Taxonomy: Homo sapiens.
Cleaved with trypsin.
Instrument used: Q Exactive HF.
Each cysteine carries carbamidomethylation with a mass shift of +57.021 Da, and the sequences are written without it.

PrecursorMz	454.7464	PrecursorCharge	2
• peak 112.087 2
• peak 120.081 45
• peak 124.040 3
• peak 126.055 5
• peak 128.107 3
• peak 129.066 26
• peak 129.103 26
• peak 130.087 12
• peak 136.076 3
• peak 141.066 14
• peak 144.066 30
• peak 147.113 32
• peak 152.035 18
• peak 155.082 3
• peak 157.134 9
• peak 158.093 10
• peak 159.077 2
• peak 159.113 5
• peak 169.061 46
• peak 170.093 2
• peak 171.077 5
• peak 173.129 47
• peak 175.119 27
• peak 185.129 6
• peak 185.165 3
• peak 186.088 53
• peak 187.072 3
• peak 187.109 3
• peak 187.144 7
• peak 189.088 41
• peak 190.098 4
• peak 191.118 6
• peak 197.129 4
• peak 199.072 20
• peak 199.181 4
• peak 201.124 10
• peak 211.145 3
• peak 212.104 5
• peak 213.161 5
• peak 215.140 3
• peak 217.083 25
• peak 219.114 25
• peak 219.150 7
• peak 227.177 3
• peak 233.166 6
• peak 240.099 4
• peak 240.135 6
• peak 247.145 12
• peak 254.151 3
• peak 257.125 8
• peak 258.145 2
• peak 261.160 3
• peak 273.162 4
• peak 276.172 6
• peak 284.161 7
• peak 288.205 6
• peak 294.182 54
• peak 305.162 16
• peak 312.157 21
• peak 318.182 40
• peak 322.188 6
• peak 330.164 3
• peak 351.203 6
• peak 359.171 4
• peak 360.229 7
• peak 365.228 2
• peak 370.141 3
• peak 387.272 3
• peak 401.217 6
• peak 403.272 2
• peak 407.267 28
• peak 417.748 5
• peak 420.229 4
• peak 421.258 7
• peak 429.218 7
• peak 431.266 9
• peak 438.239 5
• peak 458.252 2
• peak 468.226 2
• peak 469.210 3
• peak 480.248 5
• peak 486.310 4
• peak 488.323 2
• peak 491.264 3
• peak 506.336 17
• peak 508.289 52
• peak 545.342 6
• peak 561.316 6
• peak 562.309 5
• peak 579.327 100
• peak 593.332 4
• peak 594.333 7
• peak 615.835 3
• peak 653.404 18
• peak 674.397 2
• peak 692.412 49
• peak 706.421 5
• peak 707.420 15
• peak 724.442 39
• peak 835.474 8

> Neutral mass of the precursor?
Using (m/z − 1.00728) × 2, the mass is 907.478 Da.

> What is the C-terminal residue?
Arginine, symbol R.

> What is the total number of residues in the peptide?
Residue count: 8.

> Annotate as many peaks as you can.
175.119,y(1)
322.188,y(2)
421.258,y(3)
508.289,y(4)
579.327,y(5)
692.412,y(6)
217.083,b(2)
330.164,b(3)
158.093,y(1)-17
305.162,y(2)-17
491.264,y(4)-17
561.316,y(5)-18
674.397,y(6)-18
199.072,b(2)-18
312.157,b(3)-18
189.088,a(2)
240.135,internal ASV-18
258.145,internal ASV
112.087,imm. R-17
120.081,imm. F

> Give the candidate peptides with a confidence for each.
DTLASVFR
How sure: 99%

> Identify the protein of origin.
Laminin subunit alpha-5 (LAMA5, O15230), residues 2435 to 2442.

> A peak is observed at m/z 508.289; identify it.
Ion y(4) is the peak at m/z 508.289: the last 4 residues (SVFR), charge 1+.